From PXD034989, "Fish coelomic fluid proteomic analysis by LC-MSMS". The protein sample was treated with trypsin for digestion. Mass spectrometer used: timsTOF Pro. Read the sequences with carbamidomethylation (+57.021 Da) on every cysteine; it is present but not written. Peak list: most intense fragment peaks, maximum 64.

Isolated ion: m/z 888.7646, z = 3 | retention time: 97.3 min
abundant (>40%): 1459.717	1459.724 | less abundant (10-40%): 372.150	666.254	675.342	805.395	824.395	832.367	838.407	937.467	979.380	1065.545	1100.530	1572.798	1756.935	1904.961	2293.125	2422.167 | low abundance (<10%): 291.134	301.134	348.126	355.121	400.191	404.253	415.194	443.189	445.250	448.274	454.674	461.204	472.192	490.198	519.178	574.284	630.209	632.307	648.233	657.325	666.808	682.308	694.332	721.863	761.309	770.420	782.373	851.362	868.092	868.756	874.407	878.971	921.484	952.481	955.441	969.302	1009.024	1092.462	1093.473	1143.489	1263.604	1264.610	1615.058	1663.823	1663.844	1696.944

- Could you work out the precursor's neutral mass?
  Computed: 2663.272 Da. Method: (m/z − 1.00728) × 3.

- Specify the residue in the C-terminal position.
  K (lysine).

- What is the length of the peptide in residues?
  Peptide length = 22 residues.

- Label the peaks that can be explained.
  y5 = 675.34, y6 +Y = 838.41, y7 +V = 937.47, y8 +Y = 1100.53, y9 +Y = 1263.60, y9^2 = 632.31, y11 +PV = 1459.72, y12 +L = 1572.80, y14 +AL = 1756.94, y14^2 = 878.97, y15^2 +M(ox) = 952.48, y16^2 +L = 1009.02, y18 +M(ox)E = 2293.13, y19 +E = 2422.17, b4 = 372.15, b5 +M(ox) = 519.18, b6 +E = 648.23, b7 +L = 761.31, b9 +M(ox)A = 979.38, b10 +L = 1092.46, y5-H2O = 657.33, y11-NH3^2 = 721.86, b4-NH3 = 355.12, b6-H2O = 630.21, int ELM(ox)A = 461.20, y9 13C = 1264.61

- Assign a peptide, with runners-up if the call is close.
    GNAEM(ox)ELM(ox)ALLPVYYVYHYLDK - 99%